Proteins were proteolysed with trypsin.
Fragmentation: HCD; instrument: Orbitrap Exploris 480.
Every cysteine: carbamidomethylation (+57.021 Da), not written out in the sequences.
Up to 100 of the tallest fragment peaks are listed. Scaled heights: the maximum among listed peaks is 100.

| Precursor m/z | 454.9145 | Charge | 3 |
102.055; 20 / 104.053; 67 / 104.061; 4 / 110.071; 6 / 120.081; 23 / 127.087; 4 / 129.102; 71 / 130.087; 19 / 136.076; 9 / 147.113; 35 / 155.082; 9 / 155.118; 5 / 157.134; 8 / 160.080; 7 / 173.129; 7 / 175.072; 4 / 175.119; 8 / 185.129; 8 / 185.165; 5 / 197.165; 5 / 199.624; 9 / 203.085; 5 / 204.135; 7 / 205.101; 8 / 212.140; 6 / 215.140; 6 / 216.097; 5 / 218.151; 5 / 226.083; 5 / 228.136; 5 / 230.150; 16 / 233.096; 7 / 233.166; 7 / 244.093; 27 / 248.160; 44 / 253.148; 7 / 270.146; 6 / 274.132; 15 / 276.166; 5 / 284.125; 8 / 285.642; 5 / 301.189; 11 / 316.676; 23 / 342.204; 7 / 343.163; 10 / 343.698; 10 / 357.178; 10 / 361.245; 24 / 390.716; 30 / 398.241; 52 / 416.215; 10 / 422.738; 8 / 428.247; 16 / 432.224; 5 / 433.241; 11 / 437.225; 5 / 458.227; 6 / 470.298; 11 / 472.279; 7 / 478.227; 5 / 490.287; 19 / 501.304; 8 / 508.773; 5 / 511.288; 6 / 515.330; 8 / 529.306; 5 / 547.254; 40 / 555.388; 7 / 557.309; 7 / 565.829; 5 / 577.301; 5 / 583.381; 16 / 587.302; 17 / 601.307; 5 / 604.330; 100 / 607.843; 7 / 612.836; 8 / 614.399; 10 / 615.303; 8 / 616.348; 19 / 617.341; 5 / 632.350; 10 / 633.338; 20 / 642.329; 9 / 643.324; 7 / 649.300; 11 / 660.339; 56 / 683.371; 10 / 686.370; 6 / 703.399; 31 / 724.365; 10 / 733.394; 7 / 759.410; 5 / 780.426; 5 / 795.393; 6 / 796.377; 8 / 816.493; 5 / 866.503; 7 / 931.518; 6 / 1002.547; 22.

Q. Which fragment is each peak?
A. [(604.330, "y5"), (129.102, "y1-H2O"), (104.053, "immonium M"), (660.339, "b6"), (248.160, "y2"), (547.254, "b5"), (147.113, "y1"), (703.399, "y6"), (244.093, "NE internal"), (361.245, "y3"), (1002.547, "y9"), (102.055, "immonium E"), (130.087, "y1-NH3"), (616.348, "y11++"), (490.287, "y4"), (587.302, "y5-NH3"), (230.150, "y2-H2O"), (428.247, "KADI internal"), (274.132, "b5++"), (301.189, "TKA internal"), (416.215, "TKAD internal"), (343.163, "VNE internal"), (357.178, "NEI internal"), (642.329, "b6-H2O"), (205.101, "a2"), (472.279, "y4-H2O"), (557.309, "y10-NH3++"), (233.096, "b2"), (931.518, "y8"), (458.227, "NEIT internal"), (686.370, "y6-NH3"), (215.140, "IT internal"), (216.097, "NE-CO internal"), (432.224, "b4"), (565.829, "y10++"), (759.410, "b7"), (437.225, "b8++"), (226.083, "NE-H2O internal")]

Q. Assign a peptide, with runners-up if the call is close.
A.
- MTKADIVNEITK	99%

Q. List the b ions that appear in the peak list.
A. b2, b4, b5, b6, b7 and b8.

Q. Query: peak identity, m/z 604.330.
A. Ion: y5. m/z: 604.330. Corresponds to the last 5 residues (NEITK), charge 1+.